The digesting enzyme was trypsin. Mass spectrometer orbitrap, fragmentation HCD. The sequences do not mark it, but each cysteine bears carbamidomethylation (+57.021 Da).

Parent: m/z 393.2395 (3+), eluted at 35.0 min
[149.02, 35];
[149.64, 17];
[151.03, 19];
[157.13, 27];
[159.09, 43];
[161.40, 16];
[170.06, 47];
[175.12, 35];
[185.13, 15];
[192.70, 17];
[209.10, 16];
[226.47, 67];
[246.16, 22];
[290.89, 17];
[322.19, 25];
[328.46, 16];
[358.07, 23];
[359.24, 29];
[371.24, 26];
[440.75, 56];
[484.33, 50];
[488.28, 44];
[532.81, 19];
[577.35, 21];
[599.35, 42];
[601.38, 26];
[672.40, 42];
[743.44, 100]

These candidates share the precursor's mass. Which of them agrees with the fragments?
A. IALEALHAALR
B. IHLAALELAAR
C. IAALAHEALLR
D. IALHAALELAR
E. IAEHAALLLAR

Option D. For the b and y ions, the match counts are 5 for A, 5 for B, 4 for C, 10 for D and 5 for E.

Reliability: 0.99
Identified fragments:
175.12: y1
246.16: y2
359.24: y3
488.28: y4
672.40: y6
743.44: y7
440.75: y8^2+
532.81: y10^2+
185.13: b2
577.35: b6
157.13: a2
209.10: internal HA
322.19: internal ALH